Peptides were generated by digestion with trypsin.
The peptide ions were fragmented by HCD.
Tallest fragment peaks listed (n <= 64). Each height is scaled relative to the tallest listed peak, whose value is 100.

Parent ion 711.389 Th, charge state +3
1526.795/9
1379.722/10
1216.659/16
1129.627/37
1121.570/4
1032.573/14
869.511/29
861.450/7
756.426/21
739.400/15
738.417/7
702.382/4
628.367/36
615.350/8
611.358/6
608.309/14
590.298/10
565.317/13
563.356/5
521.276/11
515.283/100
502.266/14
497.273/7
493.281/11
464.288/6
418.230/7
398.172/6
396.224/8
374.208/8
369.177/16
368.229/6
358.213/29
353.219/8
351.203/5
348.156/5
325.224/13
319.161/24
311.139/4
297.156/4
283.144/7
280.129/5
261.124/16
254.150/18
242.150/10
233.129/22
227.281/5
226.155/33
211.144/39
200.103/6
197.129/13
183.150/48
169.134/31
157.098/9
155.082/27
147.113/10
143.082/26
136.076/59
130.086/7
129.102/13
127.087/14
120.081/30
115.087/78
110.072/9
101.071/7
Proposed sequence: [Carbamyl]-VGPVPIFYSPYLQLPVGDK
Probability correct: 0.80
Alternatives: none of these [0.20]
Neutral mass: 2131.145 Da
Interpreted peaks: 101.071 imm Q, 115.087 a1, 120.081 imm F, 127.087 GP-CO internal, 129.102 y1-H2O, 130.086 y1-NH3, 136.076 imm Y, 143.082 b1, 147.113 y1, 155.082 GP internal, 157.098 VG internal, 169.134 PV-CO internal, 183.150 PI-CO internal, 197.129 PV internal, 200.103 b2, 211.144 PI internal, 233.129 PY-CO internal, 242.150 LQ internal, 254.150 GPV internal, 261.124 PY internal, 283.144 FY-CO internal, 297.156 b3, 311.139 FY internal, 319.161 y3, 348.156 YSP internal, 351.203 GPVP internal, 358.213 PIF internal, 368.229 a4, 369.177 PVGD internal, 374.208 PYL internal, 396.224 b4, 398.172 FYS internal, 418.230 y4, 493.281 b5, 497.273 y5-H2O, 502.266 PYLQ internal, 515.283 y5, 521.276 PIFY internal, 565.317 y10 2+, 608.309 PIFYS internal, 615.350 PYLQL internal, 628.367 y6, 738.417 y7-H2O, 739.400 y7-NH3, 756.426 y7, 869.511 y8, 1032.573 y9, 1129.627 y10, 1216.659 y11, 1379.722 y12, 1526.795 y13